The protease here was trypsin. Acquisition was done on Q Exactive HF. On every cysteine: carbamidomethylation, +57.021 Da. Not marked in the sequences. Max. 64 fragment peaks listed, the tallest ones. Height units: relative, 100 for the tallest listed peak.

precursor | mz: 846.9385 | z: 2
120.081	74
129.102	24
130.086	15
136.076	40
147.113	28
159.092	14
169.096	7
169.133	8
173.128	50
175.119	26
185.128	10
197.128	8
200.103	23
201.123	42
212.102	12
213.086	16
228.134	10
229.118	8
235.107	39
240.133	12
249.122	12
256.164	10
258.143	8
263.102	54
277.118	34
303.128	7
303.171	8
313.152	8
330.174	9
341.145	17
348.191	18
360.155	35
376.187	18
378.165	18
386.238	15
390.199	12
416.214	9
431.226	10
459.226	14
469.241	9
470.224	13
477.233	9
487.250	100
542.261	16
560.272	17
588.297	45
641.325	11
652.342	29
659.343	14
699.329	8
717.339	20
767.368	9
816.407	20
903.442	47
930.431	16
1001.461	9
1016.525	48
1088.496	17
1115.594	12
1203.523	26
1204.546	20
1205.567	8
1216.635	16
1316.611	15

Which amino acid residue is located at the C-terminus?
Lysine, i.e. K.

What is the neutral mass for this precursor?
(m/z − 1.00728) × 2 = 1691.862 Da.

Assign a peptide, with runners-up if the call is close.
1. SIFETVISVETPNEK (very strong, 99%)

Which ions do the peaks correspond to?
imm. F at 120.081 | y(1)-H2O at 129.102 | y(1)-NH3 at 130.086 | y(1) at 147.113 | a(2) at 173.128 | b(2) at 201.123 | internal PN at 212.102 | internal VE at 229.118 | internal FE-CO at 249.122 | y(2)-H2O at 258.143 | internal FE at 277.118 | internal TPN at 313.152 | internal PNE at 341.145 | b(3) at 348.191 | internal FET-H2O at 360.155 | internal FET at 378.165 | y(3) at 390.199 | b(4)-H2O at 459.226 | y(4)-H2O at 469.241 | y(4)-NH3 at 470.224 | b(4) at 477.233 | y(4) at 487.250 | b(5)-H2O at 560.272 | y(5) at 588.297 | b(6)-H2O at 659.343 | y(6)-H2O at 699.329 | y(6) at 717.339 | y(7) at 816.407 | y(8) at 903.442 | y(9) at 1016.525 | y(10) at 1115.594 | y(11) at 1216.635

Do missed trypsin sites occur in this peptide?
No site was missed.

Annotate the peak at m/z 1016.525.
Peak at m/z 1016.525, assigned y(9): the last 9 residues (ISVETPNEK), charge 1+.

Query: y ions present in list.
y1, y3, y4, y5, y6, y7, y8, y9, y10 and y11.